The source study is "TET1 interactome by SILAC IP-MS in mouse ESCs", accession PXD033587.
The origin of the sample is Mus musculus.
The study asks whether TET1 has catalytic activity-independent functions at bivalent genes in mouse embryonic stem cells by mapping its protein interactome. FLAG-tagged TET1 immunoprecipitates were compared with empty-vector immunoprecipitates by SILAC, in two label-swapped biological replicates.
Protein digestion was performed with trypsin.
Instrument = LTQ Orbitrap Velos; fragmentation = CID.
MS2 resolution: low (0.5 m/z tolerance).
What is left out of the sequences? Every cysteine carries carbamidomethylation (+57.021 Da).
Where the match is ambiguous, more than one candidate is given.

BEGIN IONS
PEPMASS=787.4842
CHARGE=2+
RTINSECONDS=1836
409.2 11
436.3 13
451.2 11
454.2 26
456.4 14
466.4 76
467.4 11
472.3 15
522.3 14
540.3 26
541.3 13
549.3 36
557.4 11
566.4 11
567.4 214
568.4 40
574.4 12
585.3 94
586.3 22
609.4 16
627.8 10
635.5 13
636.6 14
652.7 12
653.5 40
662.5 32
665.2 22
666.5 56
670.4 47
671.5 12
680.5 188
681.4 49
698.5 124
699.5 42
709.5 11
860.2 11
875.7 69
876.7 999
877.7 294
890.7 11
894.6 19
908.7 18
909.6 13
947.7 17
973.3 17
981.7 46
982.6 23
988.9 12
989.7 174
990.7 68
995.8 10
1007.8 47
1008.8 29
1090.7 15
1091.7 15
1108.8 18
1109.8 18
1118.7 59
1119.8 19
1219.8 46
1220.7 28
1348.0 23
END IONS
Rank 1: LLGATELPIVTPALR[+10.0083] (prob. 99%)
Modified residues: a heavy SILAC label on R15; Chemical formula: C66[13C]6H126N14[15N]4O20; Explained intensity: 79%; Bond coverage: 8 of 14; Measured neutral mass: 1572.954 Da
Peak assignments: 466.4 -> y4, 666.5 -> y6, 876.7 -> y8, 989.7 -> y9, 1118.7 -> y10, 1219.8 -> y11, 1348.0 -> y13, 585.3 -> b6, 698.5 -> b7, 1007.8 -> b10, 549.3 -> y5-H2O, 680.5 -> b7-H2O, 670.4 -> a7, 567.4 -> y5 or b6-H2O, 467.4 -> y4 isotope, 586.3 -> b6 isotope, 681.4 -> b7-H2O isotope, 699.5 -> b7 isotope, 877.7 -> y8 isotope, 990.7 -> y9 isotope, 1008.8 -> b10 isotope, 1119.8 -> y10 isotope, 1220.7 -> y11 isotope